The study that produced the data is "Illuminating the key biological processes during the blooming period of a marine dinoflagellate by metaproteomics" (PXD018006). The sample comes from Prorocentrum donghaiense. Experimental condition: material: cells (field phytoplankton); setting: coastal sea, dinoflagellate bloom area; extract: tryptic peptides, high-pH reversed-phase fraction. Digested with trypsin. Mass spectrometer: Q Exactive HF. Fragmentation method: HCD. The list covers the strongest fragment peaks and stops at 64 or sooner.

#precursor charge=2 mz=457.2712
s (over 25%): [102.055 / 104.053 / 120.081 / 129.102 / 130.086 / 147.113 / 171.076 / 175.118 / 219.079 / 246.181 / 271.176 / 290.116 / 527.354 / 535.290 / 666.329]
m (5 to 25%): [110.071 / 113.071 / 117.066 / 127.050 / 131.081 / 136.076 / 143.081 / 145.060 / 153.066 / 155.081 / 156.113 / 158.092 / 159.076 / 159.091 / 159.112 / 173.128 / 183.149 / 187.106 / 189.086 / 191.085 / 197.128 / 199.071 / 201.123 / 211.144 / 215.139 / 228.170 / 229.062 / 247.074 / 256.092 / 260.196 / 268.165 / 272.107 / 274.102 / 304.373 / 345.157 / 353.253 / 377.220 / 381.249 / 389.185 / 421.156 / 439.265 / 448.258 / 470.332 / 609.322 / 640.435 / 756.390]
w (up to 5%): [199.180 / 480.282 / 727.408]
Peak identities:
immonium E	102.055
a2	117.066
b2-18	127.050
y1-18	129.102
y1-17	130.086
b2	145.060
y1	147.113
b3-18	256.092
y2	260.196
int(LGP)	268.165
b3	274.102
int(LGPL)	381.249
y4	470.332
y5	527.354
y6	640.435
Shortlist:
1) GSELGPLLK (99%)
Modifications: none | Chemical formula: C41H72N10O13 | Theoretical neutral mass: 912.5280 Da | Mass error: -0.2 ppm | Intensity explained: 28% | Source protein: Dienelactone hydrolase domain-containing protein (PCOR1329_LOCUS12258, A0ABN9QKR5) | Observed mass: 912.528 Da